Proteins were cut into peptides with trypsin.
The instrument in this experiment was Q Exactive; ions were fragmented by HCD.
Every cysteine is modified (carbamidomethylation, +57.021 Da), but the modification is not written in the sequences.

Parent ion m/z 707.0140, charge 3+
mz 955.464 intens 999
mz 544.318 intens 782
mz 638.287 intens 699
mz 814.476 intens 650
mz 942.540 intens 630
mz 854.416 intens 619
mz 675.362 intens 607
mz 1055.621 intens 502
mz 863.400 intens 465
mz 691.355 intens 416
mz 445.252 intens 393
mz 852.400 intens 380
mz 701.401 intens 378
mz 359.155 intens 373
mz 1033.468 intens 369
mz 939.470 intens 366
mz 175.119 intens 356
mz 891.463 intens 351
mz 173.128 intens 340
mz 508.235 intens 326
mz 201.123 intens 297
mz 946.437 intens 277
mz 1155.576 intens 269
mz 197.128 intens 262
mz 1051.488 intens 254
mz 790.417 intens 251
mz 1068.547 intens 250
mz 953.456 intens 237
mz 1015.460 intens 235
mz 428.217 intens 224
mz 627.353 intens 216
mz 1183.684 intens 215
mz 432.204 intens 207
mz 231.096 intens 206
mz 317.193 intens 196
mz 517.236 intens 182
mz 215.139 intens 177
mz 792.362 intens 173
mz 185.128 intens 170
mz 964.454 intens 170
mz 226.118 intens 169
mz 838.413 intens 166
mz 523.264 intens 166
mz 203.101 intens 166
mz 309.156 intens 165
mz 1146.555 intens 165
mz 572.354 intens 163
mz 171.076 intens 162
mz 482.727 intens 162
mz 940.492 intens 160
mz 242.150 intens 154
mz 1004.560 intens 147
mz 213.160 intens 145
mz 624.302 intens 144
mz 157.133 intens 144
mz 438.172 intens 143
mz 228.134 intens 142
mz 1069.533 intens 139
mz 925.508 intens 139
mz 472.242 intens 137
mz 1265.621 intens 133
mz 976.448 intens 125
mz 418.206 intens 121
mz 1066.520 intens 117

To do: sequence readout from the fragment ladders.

Converting the precursor at m/z 707.0140 (3+) to neutral mass gives 2118.020 Da.

Starting from water plus a proton (19.018), the y series reads from the C-terminus:
y1 175.119: +156.101 = R
y3 317.193: +142.074 = a gap consistent with A + A
y4 445.252: +128.059 = Q
y5 544.318: +99.066 = V
y6 691.355: +147.037 = M(+15.99)
y7 854.416: +163.061 = Y
y8 955.464: +101.048 = T
y9 1068.547: +113.083 = L/I
y10 1155.576: +87.029 = S
Taking the last y ion from MH+ leaves 963.45 = residues not identified by this step

Beginning at a proton (1.007), read the b ions from the N-terminus:
b2 201.123: +200.116 = possibly L/I + S, or T + V
b(n) 523.264: +322.141 = residues not identified by this step
b(n) 638.287: +115.023 = D
b(n) 792.362: +154.075 = possibly G + P
b(n) 863.400: +71.038 = A
b(n) 964.454: +101.054 = T
b(n) 1051.488: +87.034 = S
b(n) 1265.621: +214.133 = possibly L/I + T

From these steps alone: (200.116 Da)(322.141 Da)D(154.075 Da)ATSLTYM[Oxidation]VQ(142.074 Da)R. I and L are not distinguished.

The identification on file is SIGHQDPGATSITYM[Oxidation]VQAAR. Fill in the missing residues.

200.116 = SI (calculated 200.116)
322.141 = GHQ (calculated 322.139)
154.075 = PG (calculated 154.074)
142.074 = AA (calculated 142.074)
The whole peptide comes to 2118.016 Da, against 2118.020 measured.

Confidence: very high
Ions assigned: {"175.119": "y1", "317.193": "y3", "445.252": "y4", "544.318": "y5", "691.355": "y6", "854.416": "y7", "955.464": "y8", "1068.547": "y9", "1155.576": "y10", "201.123": "b2", "523.264": "b5", "638.287": "b6", "792.362": "b8", "863.400": "b9", "432.204": "b9 2+", "964.454": "b10", "482.727": "b10 2+", "1051.488": "b11", "1265.621": "b13", "627.353": "y6-CH4SO", "790.417": "y7-CH4SO", "891.463": "y8-CH4SO", "946.437": "b10-H2O", "1033.468": "b11-H2O", "517.236": "b11-H2O 2+", "1146.555": "b12-H2O", "624.302": "b13-H2O 2+", "173.128": "a2", "197.128": "int IT-H2O", "215.139": "int IT", "226.118": "int PGA", "228.134": "int VQ", "438.172": "int GHQD"}